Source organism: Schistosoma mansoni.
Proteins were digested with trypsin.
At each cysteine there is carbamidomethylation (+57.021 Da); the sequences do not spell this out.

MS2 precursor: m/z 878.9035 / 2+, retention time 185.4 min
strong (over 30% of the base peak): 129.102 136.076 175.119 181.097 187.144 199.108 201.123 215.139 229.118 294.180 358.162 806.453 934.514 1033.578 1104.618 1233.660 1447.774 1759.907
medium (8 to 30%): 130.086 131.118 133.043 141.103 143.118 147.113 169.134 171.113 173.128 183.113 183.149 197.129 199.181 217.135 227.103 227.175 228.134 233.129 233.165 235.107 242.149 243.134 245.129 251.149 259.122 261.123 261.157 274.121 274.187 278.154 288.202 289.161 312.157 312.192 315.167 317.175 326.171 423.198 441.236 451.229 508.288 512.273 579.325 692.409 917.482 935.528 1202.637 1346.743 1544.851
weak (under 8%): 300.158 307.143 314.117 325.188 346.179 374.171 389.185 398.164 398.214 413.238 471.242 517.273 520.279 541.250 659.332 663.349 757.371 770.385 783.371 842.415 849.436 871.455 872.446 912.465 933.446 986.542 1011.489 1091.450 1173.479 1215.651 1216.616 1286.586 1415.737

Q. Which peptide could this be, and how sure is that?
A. {"DLEIIYDDMELEMK": 0.99}

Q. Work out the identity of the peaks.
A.
129.102,y(1)-H2O
130.086,y(1)-NH3
136.076,Y immonium
147.113,y(1)
201.123,a(2)
229.118,b(2)
261.123,y(2)-NH3
278.154,y(2)
358.162,b(3)
389.185,y(3)-H2O
471.242,b(4)
520.279,y(4)
1173.479,y(9)

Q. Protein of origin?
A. Putative tegumental protein; Tegumental antigen (A0A3Q0KHY3), residues 110 to 123; it is shared, with other genes numbering 1.

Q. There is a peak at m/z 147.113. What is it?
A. The ion y(1) gives the peak at m/z 147.113; it corresponds to the last residue (K), charge 1+.

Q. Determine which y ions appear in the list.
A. y1, y2, y4 and y9.

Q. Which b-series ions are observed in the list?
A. b2, b3 and b4.